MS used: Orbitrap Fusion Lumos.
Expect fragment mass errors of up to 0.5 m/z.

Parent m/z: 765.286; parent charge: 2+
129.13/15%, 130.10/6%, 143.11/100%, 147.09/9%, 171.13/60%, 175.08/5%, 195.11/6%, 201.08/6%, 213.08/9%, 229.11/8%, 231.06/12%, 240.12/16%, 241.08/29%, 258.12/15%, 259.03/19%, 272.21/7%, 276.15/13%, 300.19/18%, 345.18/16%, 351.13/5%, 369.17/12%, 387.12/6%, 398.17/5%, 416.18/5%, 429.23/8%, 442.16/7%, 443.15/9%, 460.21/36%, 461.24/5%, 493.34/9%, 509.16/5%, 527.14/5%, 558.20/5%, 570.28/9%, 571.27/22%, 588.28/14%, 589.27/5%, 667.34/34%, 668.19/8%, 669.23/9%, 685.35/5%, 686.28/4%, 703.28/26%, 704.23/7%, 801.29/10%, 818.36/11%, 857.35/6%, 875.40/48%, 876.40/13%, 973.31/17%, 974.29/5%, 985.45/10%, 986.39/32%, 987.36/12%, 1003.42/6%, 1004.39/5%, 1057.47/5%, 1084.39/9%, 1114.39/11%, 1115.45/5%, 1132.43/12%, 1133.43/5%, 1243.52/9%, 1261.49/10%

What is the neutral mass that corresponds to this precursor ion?
That works out to 1528.557 Da: (m/z − 1.00728) × 2.

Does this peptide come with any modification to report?
Yes, the peptide carries phosphorylation on S11.

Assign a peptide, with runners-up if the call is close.
AVEEQGDDQDS(ph)EK - 0.99

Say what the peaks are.
- 143.11: a2
- 171.13: b2
- 875.40: y8-H3PO4
- 460.21: y4-H3PO4
- 703.28: y6-H3PO4
- 259.03: y2-NH3
- 300.19: b3
- 973.31: y8
- 345.18: y3-H3PO4
- 129.13: y1-H2O
- 258.12: y2-H2O
- 588.28: y5-H3PO4
- 276.15: y2
- 876.40: y8-H3PO4 iso1
- 1132.43: y10-H3PO4
- 818.36: y7-H3PO4
- 1261.49: y11-H3PO4
- 801.29: y6
- 443.15: y3
- 1084.39: y9-NH3
- 147.09: y1
- 669.23: y5-NH3
- 429.23: b4
- 272.21: a3
- 704.23: y6-H3PO4 iso1
- 1003.42: y9-H3PO4
- 558.20: y4
- 461.24: y4-H3PO4 iso1
- 974.29: y8 iso1
- 589.27: y5-H3PO4 iso1
- 1004.39: y9-H3PO4 iso1
- 1133.43: y10-H3PO4 iso1

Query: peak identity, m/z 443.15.
That peak, m/z 443.15, is y3: the last 3 residues (SEK), charge 1+.

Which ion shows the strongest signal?
The peak at m/z 143.11 is a2: the first 2 residues (AV), charge 1+, minus CO.